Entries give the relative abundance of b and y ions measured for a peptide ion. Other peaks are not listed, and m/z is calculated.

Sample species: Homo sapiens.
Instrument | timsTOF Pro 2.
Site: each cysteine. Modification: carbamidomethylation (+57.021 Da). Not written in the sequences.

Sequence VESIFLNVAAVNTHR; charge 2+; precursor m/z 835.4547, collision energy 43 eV
413.23 0.43 "y_3"
576.30 1.00 "b_5"
626.34 0.76 "y_5"
697.37 0.47 "y_6"
768.41 0.62 "y_7"
867.48 0.57 "y_8"
973.54 0.52 "b_9"
981.52 0.60 "y_9"
1094.61 0.44 "y_10"
1241.67 0.08 "y_11"

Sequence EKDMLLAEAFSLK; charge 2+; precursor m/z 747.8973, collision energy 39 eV
258.14 0.44 "b_2"
347.23 0.37 "y_3"
373.17 0.25 "b_3"
504.21 0.60 "b_4"
565.33 0.27 "y_5"
617.30 0.61 "b_5"
694.38 0.50 "y_6"
730.38 0.25 "b_6"
765.41 0.62 "y_7"
801.42 0.27 "b_7"
878.50 1.00 "y_8"
930.46 0.31 "b_8"
991.58 0.49 "y_9"
1122.62 0.31 "y_10"
1148.57 0.40 "b_10"
1237.65 0.46 "y_11"

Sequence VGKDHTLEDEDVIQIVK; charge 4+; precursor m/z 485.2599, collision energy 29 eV
246.18 0.80 "y_2"
359.27 0.55 "y_3"
487.32 0.43 "y_4"
537.28 0.60 "b_5"
600.41 0.69 "y_5"
620.28 0.85 "b_11^2"
638.33 0.60 "b_6"
699.48 0.96 "y_6"
726.35 0.65 "b_13^2"
751.41 1.00 "b_7"
814.50 0.27 "y_7"
880.45 0.27 "b_8"
1239.55 0.22 "b_11"
1338.62 0.50 "b_12"

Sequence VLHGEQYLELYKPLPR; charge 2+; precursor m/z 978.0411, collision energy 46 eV
536.28 0.66 "b_5"
773.47 0.45 "y_6"
1015.59 0.63 "y_8"
1182.62 1.00 "b_10"
1291.74 0.34 "y_10"

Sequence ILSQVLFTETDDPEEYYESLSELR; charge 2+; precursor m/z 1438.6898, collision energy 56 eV
504.28 0.91 "y_4"
541.33 0.78 "b_5"
654.42 0.81 "b_6"
801.49 0.52 "b_7"
833.44 0.45 "y_7"
1031.58 0.50 "b_9"
1132.62 0.62 "b_10"
1159.56 0.08 "y_9"
1247.65 0.67 "b_11"
1288.61 1.00 "y_10"

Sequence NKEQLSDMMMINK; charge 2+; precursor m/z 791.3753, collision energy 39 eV
261.16 0.65 "y_2"
372.19 0.65 "b_3"
374.24 0.65 "y_3"
500.25 0.61 "b_4"
505.28 0.42 "y_4"
613.33 0.51 "b_5"
636.32 0.50 "y_5"
700.36 0.49 "b_6"
767.36 0.60 "y_6"
815.39 0.52 "b_7"
882.39 0.35 "y_7"
946.43 0.61 "b_8"
969.42 0.46 "y_8"
1077.47 0.39 "b_9"
1082.50 1.00 "y_9"
1208.51 0.20 "b_10"
1210.56 0.36 "y_10"
1321.59 0.28 "b_11"
1339.61 0.13 "y_11"
1435.64 0.07 "b_12"